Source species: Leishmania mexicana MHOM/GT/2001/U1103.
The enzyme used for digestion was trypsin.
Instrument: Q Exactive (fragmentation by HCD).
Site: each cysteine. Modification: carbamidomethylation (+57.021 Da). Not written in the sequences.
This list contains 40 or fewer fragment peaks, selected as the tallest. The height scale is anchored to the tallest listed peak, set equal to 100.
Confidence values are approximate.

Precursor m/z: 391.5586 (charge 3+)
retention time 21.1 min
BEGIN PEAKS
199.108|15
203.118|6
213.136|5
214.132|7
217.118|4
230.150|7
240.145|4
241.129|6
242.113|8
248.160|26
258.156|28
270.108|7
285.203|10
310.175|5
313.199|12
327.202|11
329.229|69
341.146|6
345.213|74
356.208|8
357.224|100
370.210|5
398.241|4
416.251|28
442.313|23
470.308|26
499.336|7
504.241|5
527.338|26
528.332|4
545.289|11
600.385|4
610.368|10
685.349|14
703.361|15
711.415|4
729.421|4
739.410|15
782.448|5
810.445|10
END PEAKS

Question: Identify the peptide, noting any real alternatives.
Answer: RTVLGTEAPTK
How sure: very strong

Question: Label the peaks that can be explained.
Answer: 199.108 -> PT internal; 230.150 -> y2-H2O; 240.145 -> b2-H2O; 241.129 -> b2-NH3; 248.160 -> y2; 258.156 -> b2; 327.202 -> y3-H2O; 329.229 -> a3; 345.213 -> y3; 357.224 -> b3; 370.210 -> b7-H2O^2+; 398.241 -> y4-H2O; 416.251 -> y4; 442.313 -> a4; 470.308 -> b4; 545.289 -> y5; 610.368 -> b6-H2O; 685.349 -> y7-H2O; 703.361 -> y7; 739.410 -> b7-H2O; 810.445 -> b8-H2O